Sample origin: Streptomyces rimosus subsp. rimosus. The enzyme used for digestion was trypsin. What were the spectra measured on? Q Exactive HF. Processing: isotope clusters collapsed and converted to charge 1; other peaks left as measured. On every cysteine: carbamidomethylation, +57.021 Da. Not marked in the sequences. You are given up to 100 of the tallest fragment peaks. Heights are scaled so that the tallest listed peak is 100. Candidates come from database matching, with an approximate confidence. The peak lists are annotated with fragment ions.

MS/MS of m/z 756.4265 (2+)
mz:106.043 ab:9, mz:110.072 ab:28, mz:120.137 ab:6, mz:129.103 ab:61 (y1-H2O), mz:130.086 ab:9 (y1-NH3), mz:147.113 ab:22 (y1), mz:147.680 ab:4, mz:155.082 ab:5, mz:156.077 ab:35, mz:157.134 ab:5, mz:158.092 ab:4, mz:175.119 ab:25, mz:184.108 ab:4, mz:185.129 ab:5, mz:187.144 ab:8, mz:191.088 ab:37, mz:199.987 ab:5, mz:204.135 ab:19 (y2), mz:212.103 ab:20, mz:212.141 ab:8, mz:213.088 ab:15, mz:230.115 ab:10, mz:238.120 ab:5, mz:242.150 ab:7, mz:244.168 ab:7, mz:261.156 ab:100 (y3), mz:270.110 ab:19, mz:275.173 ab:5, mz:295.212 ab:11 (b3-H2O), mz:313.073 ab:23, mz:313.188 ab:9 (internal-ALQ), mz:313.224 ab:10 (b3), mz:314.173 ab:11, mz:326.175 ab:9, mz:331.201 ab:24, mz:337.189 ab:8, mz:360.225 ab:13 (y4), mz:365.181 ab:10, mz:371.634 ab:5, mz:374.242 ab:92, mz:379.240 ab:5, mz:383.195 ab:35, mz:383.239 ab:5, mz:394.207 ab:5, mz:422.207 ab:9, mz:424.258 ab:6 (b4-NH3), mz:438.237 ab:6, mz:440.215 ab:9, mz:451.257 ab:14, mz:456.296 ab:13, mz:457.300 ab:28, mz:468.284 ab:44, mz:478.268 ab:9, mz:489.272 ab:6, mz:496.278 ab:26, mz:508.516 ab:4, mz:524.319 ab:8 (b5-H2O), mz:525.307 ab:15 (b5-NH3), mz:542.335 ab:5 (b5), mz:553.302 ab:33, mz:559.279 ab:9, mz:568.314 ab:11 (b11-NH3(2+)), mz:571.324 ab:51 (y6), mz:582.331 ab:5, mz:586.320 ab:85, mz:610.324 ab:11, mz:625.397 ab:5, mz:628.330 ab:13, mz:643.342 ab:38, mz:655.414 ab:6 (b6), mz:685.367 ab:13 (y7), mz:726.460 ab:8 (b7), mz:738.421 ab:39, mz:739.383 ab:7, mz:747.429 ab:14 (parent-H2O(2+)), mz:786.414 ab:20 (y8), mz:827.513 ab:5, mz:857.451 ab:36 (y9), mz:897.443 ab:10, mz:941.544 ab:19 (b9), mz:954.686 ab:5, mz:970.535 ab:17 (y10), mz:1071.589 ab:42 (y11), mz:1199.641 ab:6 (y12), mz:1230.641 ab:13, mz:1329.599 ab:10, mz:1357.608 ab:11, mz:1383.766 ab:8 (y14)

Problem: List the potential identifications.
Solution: {"KALQTLATNPNVGGK": 0.90}